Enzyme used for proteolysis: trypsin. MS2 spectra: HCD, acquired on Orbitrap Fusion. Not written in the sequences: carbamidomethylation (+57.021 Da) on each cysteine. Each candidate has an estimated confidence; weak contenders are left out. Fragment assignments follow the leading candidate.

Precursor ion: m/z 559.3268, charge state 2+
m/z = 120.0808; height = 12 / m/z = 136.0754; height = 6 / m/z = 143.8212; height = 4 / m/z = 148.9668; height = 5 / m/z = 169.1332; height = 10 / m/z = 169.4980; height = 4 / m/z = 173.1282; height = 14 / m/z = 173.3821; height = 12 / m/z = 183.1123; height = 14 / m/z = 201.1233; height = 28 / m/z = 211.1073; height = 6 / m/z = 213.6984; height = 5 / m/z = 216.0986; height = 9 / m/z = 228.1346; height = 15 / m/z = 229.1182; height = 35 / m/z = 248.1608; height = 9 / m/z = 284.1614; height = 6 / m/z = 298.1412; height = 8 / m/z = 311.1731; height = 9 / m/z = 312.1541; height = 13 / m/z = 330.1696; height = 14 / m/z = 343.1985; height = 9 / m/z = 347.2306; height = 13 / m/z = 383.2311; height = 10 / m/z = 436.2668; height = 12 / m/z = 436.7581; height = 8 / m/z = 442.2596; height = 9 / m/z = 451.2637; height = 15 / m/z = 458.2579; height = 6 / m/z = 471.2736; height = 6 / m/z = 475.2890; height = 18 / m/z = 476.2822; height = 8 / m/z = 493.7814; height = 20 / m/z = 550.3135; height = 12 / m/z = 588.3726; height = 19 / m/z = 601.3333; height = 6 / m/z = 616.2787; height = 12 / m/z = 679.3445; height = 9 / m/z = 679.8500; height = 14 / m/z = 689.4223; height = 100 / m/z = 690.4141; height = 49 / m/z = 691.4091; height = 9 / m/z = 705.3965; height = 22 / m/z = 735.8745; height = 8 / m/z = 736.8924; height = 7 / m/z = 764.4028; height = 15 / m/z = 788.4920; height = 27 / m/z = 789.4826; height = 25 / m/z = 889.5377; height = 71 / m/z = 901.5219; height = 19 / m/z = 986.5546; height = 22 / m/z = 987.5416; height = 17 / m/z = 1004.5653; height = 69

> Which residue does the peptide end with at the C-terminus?
The residue is lysine (K).

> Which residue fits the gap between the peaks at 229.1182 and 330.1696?
That is a gap of 101.0514, so it matches threonine (T) (residue mass 101.0477).

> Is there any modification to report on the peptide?
Yes. Modification(s): deamidation on N2.

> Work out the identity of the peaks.
248.1608 y2 +TK
347.2306 y3 +V
475.2890 y4 +Q
588.3726 y5 +I
689.4223 y6 +T
788.4920 y7 +V
889.5377 y8 +T
1004.5653 y9 +N[Deamidated]
229.1182 b2 +IN[Deamidated]
330.1696 b3 +T
458.2579 y4-NH3
436.2668 y8-H2O^2+
436.7581 y8-NH3^2+
986.5546 y9-H2O
987.5416 y9-NH3
493.7814 y9-H2O^2+
211.1073 b2-H2O
312.1541 b3-H2O
201.1233 a2
228.1346 int(QV)
343.1985 int(TIQ)

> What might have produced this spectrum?
  IN[Deamidated]TVTIQVTK: confident

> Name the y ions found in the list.
y2, y3, y4, y5, y6, y7, y8 and y9.

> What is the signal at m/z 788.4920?
The peak at m/z 788.4920 is y7: the last 7 residues (VTIQVTK), charge 1+.

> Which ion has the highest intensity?
For m/z 689.4223, the assignment is y6: the last 6 residues (TIQVTK), charge 1+.

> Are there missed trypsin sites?
Missed sites: 0.